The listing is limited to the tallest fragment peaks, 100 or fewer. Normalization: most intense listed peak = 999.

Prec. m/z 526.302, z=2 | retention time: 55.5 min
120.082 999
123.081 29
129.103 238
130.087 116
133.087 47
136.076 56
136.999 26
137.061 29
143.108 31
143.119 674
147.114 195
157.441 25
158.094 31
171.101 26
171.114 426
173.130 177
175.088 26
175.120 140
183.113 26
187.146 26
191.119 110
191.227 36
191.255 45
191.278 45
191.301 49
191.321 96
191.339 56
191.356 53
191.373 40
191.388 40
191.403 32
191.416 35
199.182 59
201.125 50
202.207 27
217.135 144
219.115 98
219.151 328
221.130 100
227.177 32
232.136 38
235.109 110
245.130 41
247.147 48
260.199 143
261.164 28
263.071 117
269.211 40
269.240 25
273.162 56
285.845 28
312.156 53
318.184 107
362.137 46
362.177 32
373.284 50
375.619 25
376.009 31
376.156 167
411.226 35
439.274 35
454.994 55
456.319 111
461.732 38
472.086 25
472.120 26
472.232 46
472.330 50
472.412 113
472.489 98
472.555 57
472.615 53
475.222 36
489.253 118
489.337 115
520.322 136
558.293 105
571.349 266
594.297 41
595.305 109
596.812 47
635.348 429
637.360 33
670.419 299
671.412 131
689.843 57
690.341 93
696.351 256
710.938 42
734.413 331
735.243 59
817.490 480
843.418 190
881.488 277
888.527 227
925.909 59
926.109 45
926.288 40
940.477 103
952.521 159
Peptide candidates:
- VAFVDM[Oxidation]LLK [0.99]
Mods: oxidation on M6
Chemical formula: C49H82N10O13S
Explained intensity: 53%
Bond coverage: 8 of 8
Protein match: Condensin-2 complex subunit G2 (NCAPG2, Q86XI2)
Measured neutral mass: 1050.589 Da
Order taken from the database: none
Peak identities: 147.11: y1; 260.20: y2; 373.28: y3; 520.32: y4; 635.35: y5; 734.41: y6; 881.49: y7; 952.52: y8; 171.11: b2; 318.18: b3; 129.10: y1-H2O; 130.09: y1-NH3; 456.32: y4-CH4SO; 571.35: y5-CH4SO; 670.42: y6-CH4SO; 817.49: y7-CH4SO; 888.53: y8-CH4SO; 143.12: a2; 362.18: int. FVD; 376.16: int. DM[Oxidation]L; 475.22: int. VDM[Oxidation]L; 120.08: imm F

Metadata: The origin of the sample is Homo sapiens. Conditions of this sample: strain: HEK293T; material: cells; treatment: mitomycin C; dose: 100 ng/ml; time: 24 h; extract: tandem affinity purification (streptavidin and S-protein beads). Proteolysis: trypsin. Instrument = Q Exactive; fragmentation = HCD.